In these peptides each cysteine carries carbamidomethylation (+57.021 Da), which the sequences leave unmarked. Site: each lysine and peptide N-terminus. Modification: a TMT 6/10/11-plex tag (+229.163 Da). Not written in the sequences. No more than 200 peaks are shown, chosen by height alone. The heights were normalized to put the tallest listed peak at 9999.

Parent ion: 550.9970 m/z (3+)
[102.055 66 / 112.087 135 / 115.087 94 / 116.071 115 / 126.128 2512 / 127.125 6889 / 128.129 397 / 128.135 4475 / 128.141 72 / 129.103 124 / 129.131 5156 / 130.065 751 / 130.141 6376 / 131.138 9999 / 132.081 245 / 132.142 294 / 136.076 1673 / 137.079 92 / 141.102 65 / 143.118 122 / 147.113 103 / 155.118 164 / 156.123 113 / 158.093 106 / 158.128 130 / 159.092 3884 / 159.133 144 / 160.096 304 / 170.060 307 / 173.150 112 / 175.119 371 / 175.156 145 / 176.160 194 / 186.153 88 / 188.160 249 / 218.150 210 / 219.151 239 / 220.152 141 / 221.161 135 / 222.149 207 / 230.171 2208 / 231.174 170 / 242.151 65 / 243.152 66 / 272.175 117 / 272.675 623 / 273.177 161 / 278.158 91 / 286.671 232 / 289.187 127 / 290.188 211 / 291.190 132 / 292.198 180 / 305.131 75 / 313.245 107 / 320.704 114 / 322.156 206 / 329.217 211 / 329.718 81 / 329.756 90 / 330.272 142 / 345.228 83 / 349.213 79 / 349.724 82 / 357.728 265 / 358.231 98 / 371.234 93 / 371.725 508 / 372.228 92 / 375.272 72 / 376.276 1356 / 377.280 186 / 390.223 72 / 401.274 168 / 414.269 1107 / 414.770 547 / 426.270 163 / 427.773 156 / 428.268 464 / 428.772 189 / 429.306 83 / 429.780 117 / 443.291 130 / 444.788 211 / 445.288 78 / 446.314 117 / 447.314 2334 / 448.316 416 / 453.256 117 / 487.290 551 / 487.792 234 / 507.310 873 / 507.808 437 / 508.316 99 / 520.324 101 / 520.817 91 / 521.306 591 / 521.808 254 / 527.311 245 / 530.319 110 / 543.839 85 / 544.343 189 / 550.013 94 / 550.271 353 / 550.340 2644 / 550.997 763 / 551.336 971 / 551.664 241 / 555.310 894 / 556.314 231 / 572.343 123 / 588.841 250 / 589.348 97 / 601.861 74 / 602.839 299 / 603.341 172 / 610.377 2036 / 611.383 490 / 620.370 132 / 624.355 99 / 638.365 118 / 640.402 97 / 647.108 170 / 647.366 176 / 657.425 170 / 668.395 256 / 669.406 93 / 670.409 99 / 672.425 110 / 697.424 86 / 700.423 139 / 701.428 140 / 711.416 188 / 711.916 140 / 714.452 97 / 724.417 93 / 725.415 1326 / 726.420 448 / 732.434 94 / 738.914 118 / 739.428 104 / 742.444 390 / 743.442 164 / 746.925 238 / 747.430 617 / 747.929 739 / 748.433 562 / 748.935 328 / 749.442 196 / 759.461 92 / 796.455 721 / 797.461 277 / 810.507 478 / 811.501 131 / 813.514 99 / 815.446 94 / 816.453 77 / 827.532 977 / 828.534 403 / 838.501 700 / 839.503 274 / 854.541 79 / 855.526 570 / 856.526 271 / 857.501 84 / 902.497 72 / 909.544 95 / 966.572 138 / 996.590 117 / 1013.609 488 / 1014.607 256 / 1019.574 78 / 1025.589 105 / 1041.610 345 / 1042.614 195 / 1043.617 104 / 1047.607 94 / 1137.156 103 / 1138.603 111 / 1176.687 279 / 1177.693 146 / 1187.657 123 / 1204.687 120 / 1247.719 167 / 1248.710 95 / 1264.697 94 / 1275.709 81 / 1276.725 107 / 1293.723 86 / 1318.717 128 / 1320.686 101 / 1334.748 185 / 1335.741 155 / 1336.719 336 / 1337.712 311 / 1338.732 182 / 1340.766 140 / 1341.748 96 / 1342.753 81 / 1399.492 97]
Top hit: GREIGLWYAK, 99%
Elemental formula: C72[13C]8H125N17[15N]2O18; Calculated mass: 1649.9659 Da; Bonds covered: 8 of 9; Protein's organism: Mus musculus; Stretches of unproven order: G1-R2
Fragment matches: 131.14 is reporter ion; 127.13 is reporter ion; 130.14 is reporter ion; 129.13 is reporter ion; 128.14 is reporter ion; 159.09 is imm(W); 126.13 is reporter ion; 447.31 is y2+; 230.17 is whole tag; 610.38 is y3+; 136.08 is imm(Y); 376.28 is y1+; 725.42 is b5-NH3+; 827.53 is a6+; 551.34 is parent+++ isotope; 555.31 is b3-NH3+; 551.00 is parent+++; 796.46 is y4+; 838.50 is b6-NH3+; 521.31 is b7++; 855.53 is b6+; 371.73 is b5++; 611.38 is y3+ isotope; 1013.61 is a7+; 428.27 is b6++; 726.42 is b5-NH3+ isotope; 448.32 is y2+ isotope; 828.53 is a6+ isotope; 128.13 is reporter ion; 742.44 is b5+; 1041.61 is b7+; 160.10 is imm(W) isotope; 602.84 is b8++; 132.14 is reporter ion isotope; 797.46 is y4+ isotope; 839.50 is b6-NH3+ isotope; 856.53 is b6+ isotope; 1014.61 is a7+ isotope; 668.40 is b4-NH3+; 521.81 is b7++ isotope; 286.67 is b3++; 556.31 is b3-NH3+ isotope; 222.15 is b2++; 1042.61 is b7+ isotope; 428.77 is b6++ isotope; 544.34 is a3+; 377.28 is y1+ isotope; 603.34 is b8++ isotope; 231.17 is whole tag isotope; 1247.72 is a9+; 743.44 is b5+ isotope; 426.27 is b2-NH3+; 966.57 is y6+; 112.09 is imm(R-NH3); 443.29 is b2+; 572.34 is b3+; 1187.66 is b8-NH3+; 1204.69 is b8+; 638.37 is b9++; 1043.62 is b7+ 2nd isotope; 714.45 is a5+; 909.54 is y5+; 372.23 is b5++ isotope; 137.08 is imm(Y) isotope; 278.16 is b3-NH3++; 429.31 is y2-H2O+; 1275.71 is b9+; 128.14 is reporter ion; 390.22 is y4-NH3++; 102.06 is imm(E)

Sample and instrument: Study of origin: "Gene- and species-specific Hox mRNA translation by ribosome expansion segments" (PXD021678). Sample organism: Mus musculus. Conditions of this sample: strain: C3H/10T1/2; material: cell lysate; extract: 4xS1m aptamer RNA pulldown, RNase A eluate. The digest was prepared with trypsin. Instrument: LTQ Orbitrap Elite, HCD.